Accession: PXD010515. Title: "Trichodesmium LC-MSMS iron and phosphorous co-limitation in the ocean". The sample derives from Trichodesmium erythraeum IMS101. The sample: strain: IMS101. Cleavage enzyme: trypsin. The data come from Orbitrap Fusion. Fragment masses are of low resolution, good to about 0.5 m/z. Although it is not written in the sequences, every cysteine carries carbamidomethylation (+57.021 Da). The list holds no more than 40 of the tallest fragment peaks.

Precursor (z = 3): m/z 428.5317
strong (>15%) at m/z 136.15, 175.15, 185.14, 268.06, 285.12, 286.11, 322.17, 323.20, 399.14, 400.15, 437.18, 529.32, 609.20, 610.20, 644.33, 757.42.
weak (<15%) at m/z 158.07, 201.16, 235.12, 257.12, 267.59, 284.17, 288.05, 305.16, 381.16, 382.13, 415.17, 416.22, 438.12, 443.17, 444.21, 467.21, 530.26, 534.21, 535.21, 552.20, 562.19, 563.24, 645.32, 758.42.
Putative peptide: FHNYLGDDFR
Assignment confidence: very high, 99%
Mods: none | Precursor mass error: +0.1 ppm | Matched intensity: 62% | Backbone bonds with an ion: 8 of 9 | Source protein: Uncharacterized protein (Tery_1943, Q113X7) | Taxon: Trichodesmium erythraeum | Observed mass: 1282.573 Da | Residues the ladder does not order: F1-H2
Interpreted peaks: 175.15 [y1], 322.17 [y2], 437.18 [y3], 552.20 [y4], 609.20 [y5], 443.17 [y7²⁺], 285.12 [b2], 399.14 [b3], 562.19 [b4], 158.07 [y1-NH3], 381.16 [b3-H2O], 382.13 [b3-NH3], 415.17 [b7-H2O²⁺], 257.12 [a2], 305.16 [y5²⁺ or y2-NH3], 534.21 [y4-H2O or a4], 136.15 [immonium Y], 400.15 [b3 M+1], 438.12 [y3 M+1], 563.24 [b4 M+1], 610.20 [y5 M+1]